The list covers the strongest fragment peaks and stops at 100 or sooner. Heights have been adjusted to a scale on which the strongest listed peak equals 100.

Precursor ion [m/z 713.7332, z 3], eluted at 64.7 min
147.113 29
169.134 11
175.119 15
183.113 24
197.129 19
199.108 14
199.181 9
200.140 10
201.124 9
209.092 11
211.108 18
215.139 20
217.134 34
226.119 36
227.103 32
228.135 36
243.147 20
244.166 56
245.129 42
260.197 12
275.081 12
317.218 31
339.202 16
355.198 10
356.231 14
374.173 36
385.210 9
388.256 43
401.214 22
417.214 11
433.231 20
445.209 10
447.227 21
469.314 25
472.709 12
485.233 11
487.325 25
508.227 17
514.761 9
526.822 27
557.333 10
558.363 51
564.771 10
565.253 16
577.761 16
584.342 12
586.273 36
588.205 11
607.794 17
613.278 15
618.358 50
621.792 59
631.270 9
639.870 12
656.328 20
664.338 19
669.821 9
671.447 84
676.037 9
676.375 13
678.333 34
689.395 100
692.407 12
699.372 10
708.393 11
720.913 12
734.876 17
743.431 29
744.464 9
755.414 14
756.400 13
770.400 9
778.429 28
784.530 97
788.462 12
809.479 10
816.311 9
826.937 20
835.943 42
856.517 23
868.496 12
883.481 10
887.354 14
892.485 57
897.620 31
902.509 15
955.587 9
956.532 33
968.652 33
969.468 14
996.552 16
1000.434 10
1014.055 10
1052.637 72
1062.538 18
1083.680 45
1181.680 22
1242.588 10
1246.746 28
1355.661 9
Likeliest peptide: LNKLDN[Deamidated]GHYDAIILAVAGLK, probability 99%
Chemical formula: C97H159N25O29; Calculated mass: 2138.1736 Da; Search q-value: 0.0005; From protein: Porphobilinogen deaminase (hemC, Q7MYN1); Location: 156-175; Taxon: Photorhabdus laumondii
What each peak is:
mz,ion
147.113,y1
200.140,a2
211.108,b2-NH3
228.135,b2
243.147,int NK
244.166,y5++
260.197,y2
317.218,y3
339.202,b3-NH3
356.231,b3
388.256,y4
447.227,b8++
469.314,b4
487.325,y5
558.363,y6
577.761,b10-NH3++
584.342,b5
586.273,b10++
613.278,b11-NH3++
621.792,b11++
669.821,b12-NH3++
671.447,y7
676.037,y19+++
676.375,y19+++ M+1
678.333,b12++
692.407,y13++
699.372,b6
720.913,y14++
734.876,b13++
778.429,y15++
784.530,y8
826.937,b15++
835.943,y16++
883.481,y17-H2O++
892.485,y17++
897.620,y9
956.532,y18++
968.652,y10
1083.680,y11
1242.588,b11
1246.746,y12
1355.661,b12

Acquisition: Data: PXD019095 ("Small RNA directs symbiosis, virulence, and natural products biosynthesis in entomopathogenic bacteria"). Taxonomy: Photorhabdus laumondii. Protease used: trypsin. Which instrument? Q Exactive.